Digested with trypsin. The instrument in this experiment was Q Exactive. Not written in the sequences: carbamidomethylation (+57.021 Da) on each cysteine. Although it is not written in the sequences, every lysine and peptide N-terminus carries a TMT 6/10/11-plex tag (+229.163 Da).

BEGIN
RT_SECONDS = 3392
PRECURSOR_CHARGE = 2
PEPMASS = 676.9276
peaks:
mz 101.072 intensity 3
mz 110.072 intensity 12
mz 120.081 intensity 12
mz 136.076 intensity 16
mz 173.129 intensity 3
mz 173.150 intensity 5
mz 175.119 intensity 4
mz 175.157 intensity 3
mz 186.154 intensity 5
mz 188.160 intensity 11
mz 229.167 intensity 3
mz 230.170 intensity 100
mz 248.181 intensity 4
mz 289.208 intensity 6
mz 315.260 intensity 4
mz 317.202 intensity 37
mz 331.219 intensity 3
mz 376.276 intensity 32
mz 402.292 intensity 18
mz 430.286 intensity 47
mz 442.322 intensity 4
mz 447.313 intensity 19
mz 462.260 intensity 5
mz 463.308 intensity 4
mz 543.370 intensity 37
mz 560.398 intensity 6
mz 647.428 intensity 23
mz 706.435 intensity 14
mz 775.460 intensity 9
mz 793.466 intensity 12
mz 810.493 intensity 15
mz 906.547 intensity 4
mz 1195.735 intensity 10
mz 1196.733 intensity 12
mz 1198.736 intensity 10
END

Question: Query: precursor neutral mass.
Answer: (m/z − 1.00728) × 2 = 1351.841 Da.

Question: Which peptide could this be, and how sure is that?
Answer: SLLYSIAK [confident]

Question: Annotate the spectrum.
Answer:
136.076,Y immonium
230.170,tag ion
289.208,a1
317.202,b1
376.276,y1
402.292,a2
430.286,b2
447.313,y2
543.370,b3
560.398,y3
647.428,y4
706.435,b4
775.460,b5-18
793.466,b5
810.493,y5
906.547,b6

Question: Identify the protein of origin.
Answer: Malate dehydrogenase (mdh1aa, A0A8M1P861), residues 19 to 26.

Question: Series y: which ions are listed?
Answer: y1, y2, y3, y4 and y5.

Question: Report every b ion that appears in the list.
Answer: b1, b2, b3, b4, b5 and b6.